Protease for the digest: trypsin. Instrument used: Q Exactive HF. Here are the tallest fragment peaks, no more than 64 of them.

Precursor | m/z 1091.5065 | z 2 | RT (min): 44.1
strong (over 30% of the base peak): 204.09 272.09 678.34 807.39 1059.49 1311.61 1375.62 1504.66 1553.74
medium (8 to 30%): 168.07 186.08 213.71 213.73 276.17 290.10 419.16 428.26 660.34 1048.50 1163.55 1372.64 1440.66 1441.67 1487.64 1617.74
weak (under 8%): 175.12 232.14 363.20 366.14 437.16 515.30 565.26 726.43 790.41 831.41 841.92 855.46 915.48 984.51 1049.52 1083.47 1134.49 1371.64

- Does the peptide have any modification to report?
  Yes. What should be reported: oxidation on M14.

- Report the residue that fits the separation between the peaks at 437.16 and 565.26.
  Taking the difference yields 128.10, in agreement with lysine (K), residue mass 128.09.

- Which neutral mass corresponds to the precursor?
  With 1.00728 as the proton mass, (m/z − 1.00728) × 2 = 2180.998 Da.

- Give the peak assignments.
  y1 +R	175.12
y2 +G	232.14
y4 +PV	428.26
y5 +S	515.30
y9	1048.50
y10 +D	1163.55
y12 +PD	1375.62
y13 +E	1504.66
y14 +L	1617.74
b3 +DSS	290.10
b4 +F	437.16
b5 +K	565.26
b6 +L	678.34
b7 +E	807.39
b10 +PDD	1134.49
y7-64	726.43
y9-64	984.51
y12-64	1311.61
y13-64	1440.66
y13-17	1487.64
y14-64	1553.74
b3-18	272.09
b4-18	419.16
b6-18	660.34
internal FK	276.17
internal SFK	363.20
y13-64 M+1	1441.67

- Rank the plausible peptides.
  DSSFKLEPDDEEKM(ox)SPVGR
Estimated confidence: confident, 99%